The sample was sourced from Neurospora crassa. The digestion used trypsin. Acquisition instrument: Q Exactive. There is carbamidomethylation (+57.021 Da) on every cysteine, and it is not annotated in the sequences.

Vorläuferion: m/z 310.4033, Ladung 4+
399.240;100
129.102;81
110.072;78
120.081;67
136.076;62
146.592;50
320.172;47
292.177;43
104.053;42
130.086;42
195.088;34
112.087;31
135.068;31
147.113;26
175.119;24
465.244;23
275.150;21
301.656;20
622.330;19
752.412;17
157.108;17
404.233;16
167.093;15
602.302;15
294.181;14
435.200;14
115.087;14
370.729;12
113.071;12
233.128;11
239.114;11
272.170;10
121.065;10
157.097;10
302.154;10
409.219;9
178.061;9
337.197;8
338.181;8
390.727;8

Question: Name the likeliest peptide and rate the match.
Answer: RYDTTHGNFK, 99%

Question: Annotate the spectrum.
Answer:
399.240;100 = unknown
129.102;81 = y_1-H2O
110.072;78 = H immonium
120.081;67 = F immonium
136.076;62 = Y immonium
146.592;50 = unknown
320.172;47 = b_2
292.177;43 = a_2
104.053;42 = unknown
130.086;42 = y_1-NH3
195.088;34 = int(HG)
112.087;31 = R-NH3 immonium
135.068;31 = unknown
147.113;26 = y_1
175.119;24 = unknown
465.244;23 = y_4
275.150;21 = unknown
301.656;20 = y_5++
622.330;19 = unknown
752.412;17 = unknown
157.108;17 = unknown
404.233;16 = unknown
167.093;15 = int(HG-CO)
602.302;15 = y_5
294.181;14 = y_2
435.200;14 = b_3
115.087;14 = unknown
370.729;12 = unknown
113.071;12 = unknown
233.128;11 = y_4++
239.114;11 = int(TH)
272.170;10 = unknown
121.065;10 = unknown
157.097;10 = unknown
302.154;10 = unknown
409.219;9 = unknown
178.061;9 = unknown
337.197;8 = unknown
338.181;8 = unknown
390.727;8 = unknown

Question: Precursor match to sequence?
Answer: The calculated m/z equals 310.4033; accordingly, the error equals +0.1 ppm.

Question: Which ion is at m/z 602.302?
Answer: The ion observed at m/z 602.302 is y_5. It represents the last 5 residues (HGNFK), charge 1+.

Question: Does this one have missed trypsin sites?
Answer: Number missed: 1, directly after R1.

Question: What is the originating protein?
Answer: Glyceraldehyde-3-phosphate dehydrogenase (gpd-1, P54118), residues 47 to 56.